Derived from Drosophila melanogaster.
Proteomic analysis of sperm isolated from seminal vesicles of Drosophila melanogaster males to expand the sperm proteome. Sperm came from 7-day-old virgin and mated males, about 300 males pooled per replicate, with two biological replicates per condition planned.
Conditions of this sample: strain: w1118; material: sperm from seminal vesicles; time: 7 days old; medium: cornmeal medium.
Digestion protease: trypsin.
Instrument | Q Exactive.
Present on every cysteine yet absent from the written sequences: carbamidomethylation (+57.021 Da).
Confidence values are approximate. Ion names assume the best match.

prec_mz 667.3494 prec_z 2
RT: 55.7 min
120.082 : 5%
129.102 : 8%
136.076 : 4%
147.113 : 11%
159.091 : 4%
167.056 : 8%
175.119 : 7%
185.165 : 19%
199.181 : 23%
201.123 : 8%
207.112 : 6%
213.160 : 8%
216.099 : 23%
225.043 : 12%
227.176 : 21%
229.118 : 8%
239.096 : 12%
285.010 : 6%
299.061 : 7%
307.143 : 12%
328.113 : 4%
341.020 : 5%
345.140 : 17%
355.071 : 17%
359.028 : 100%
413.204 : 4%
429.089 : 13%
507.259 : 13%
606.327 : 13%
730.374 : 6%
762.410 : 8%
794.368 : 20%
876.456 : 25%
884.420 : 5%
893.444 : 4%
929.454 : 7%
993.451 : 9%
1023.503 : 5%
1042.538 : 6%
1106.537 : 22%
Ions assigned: y1-H2O = 129.10, y1 = 147.11, b2 = 216.10, y2 = 307.14, b3-NH3 = 328.11, b3 = 345.14, y4 = 507.26, y5 = 606.33, y7 = 762.41, y8 = 876.46
Peptide call: TNELNGVVSLCK [good, 90%]
Monoisotopic mass: 1332.6708 Da
Mass error: +10.1 ppm
Matched intensity: 26%
Backbone bonds with an ion: 8 of 11
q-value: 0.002
Precursor neutral mass: 1332.684 Da
Stretches of unproven order: T1-N2, G6-V7, S9-L10